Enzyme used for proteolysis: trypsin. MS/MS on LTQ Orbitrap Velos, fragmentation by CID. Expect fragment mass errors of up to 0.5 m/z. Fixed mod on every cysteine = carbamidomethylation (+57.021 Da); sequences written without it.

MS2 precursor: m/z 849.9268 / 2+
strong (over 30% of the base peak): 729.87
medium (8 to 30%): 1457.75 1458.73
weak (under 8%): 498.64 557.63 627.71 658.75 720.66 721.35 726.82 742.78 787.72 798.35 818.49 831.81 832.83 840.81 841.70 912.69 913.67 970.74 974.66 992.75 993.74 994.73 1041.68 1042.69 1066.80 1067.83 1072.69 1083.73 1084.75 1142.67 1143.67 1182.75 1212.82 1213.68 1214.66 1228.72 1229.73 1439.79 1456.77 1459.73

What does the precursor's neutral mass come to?
Neutral mass = 2 × (m/z − 1.00728) = 1697.839 Da.

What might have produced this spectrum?
#1 LQPFATEADVEEALR[+10.0083] | very likely, 90%

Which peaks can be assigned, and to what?
- 720.66: y13-H2O++
- 912.69: y8
- 913.67: y8 isotope
- 1041.68: y9
- 1042.69: y9 isotope
- 1142.67: y10
- 1143.67: y10 isotope
- 1213.68: y11
- 1214.66: y11 isotope
- 1457.75: y13
- 1458.73: y13 isotope